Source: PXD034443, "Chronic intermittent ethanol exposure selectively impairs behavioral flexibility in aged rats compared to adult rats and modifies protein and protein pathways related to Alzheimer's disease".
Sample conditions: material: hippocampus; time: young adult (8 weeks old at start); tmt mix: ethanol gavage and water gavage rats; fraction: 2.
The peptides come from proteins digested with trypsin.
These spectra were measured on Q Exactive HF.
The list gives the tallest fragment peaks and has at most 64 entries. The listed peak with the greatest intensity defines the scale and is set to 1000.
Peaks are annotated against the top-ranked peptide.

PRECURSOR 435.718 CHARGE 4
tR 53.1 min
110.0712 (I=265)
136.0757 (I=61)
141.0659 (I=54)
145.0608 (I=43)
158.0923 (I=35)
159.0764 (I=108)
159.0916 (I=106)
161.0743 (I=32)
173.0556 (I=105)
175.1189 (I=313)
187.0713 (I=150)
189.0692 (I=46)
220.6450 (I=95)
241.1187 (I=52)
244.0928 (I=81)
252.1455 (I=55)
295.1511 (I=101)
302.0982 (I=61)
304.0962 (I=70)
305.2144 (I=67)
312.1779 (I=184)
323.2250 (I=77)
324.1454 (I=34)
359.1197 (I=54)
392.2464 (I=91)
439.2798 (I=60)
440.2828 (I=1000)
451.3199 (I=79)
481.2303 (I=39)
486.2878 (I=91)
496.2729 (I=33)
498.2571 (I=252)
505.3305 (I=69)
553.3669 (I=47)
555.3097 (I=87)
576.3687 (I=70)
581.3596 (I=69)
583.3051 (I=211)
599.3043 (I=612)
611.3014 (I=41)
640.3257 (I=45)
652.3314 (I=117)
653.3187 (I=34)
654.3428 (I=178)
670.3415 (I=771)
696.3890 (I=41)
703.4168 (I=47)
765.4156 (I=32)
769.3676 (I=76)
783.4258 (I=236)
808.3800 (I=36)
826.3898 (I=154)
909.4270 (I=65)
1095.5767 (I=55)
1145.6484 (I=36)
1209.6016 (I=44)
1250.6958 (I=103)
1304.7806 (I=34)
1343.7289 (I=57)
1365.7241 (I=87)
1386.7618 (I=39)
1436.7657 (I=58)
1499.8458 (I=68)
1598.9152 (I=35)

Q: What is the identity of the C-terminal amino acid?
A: R, arginine.

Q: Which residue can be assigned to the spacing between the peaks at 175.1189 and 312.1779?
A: The step is 137.0590; histidine (H) has residue mass 137.0589 and matches it.

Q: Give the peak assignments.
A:
175.1189 → y1
312.1779 → y2
498.2571 → y3
599.3043 → y4
670.3415 → y5
783.4258 → y6
158.0923 → y1-NH3
295.1511 → y2-NH3
481.2303 → y3-NH3
241.1187 → y3-NH3(2+)
652.3314 → y5-H2O
653.3187 → y5-NH3
765.4156 → y6-H2O
145.0608 → internal-GD-CO
159.0764 → internal-DA-CO
173.0556 → internal-GD
187.0713 → internal-DA
244.0928 → internal-GDA
302.0982 → internal-DAD
324.1454 → internal-WH
359.1197 → internal-GDAD
110.0712 → Imm-H
136.0757 → Imm-Y
159.0916 → Imm-W
305.2144 → tag ion

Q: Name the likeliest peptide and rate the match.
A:
- (tmtpro)-MGDADYLATWHR, 0.99